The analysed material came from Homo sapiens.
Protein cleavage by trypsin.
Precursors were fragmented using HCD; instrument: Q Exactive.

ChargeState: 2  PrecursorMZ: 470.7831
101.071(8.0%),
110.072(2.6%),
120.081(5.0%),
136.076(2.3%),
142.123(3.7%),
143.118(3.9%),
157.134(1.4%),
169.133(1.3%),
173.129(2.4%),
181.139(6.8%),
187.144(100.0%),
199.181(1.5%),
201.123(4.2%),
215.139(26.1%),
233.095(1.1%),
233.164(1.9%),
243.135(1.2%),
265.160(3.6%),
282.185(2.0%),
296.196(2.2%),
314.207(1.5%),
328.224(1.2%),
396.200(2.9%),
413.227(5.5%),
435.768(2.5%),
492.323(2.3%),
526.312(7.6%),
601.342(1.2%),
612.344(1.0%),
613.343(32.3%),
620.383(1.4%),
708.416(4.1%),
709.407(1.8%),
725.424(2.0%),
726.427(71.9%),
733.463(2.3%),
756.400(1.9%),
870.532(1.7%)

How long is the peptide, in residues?
The peptide has 8 residues.

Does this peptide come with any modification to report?
Yes, it is modified: a heavy SILAC label on R8.

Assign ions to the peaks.
y1 +R[Label:13C(6)] 181.14
y2 +T 282.19
y3 +M 413.23
y4 +L 526.31
y5 +S 613.34
y6 +L 726.43
b2 +TI 215.14
b3 +L 328.22
y2-NH3 265.16
y3-NH3 396.20
y6-H2O 708.42
y6-NH3 709.41
a2 187.14
internal LS-CO 173.13
internal LS 201.12
internal MT 233.10
internal ILS-H2O 296.20
internal ILS 314.21

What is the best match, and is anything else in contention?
{"TILSLMTR[Label:13C(6)]": "99%"}

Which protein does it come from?
ATP-citrate synthase (ACLY, P53396), residues 322 to 329.

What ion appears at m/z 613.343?
The signal at m/z 613.343 corresponds to y5, namely the last 5 residues (SLMTR), charge 1+.